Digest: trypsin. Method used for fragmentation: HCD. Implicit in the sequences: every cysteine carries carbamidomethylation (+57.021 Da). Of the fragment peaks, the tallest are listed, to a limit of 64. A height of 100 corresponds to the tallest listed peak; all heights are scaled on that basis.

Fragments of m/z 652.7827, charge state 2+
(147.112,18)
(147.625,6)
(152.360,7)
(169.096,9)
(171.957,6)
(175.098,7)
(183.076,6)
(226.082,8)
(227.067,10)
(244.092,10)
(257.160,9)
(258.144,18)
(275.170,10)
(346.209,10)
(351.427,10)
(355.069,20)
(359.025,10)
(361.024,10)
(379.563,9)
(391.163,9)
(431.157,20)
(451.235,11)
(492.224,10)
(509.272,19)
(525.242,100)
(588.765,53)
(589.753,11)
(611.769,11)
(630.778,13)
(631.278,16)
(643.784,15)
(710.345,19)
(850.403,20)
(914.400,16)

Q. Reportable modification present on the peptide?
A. Yes. Present: oxidation on M5.

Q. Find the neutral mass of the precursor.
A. It is 1303.551 Da, since (m/z − 1.00728) × 2 gives that value.

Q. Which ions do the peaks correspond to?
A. 147.112 = y1, 275.170 = y2, 346.209 = y3, 509.272 = y4, 710.345 = y6, 914.400 = y8, 244.092 = b2, 391.163 = b3, 257.160 = y2-18, 258.144 = y2-17, 850.403 = y8-64, 226.082 = b2-18, 227.067 = b2-17, 431.157 = b4-17, 643.784 = p-18(2+)

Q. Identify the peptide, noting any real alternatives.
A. QDFGM(ox)NSYAQK
Match confidence: 0.99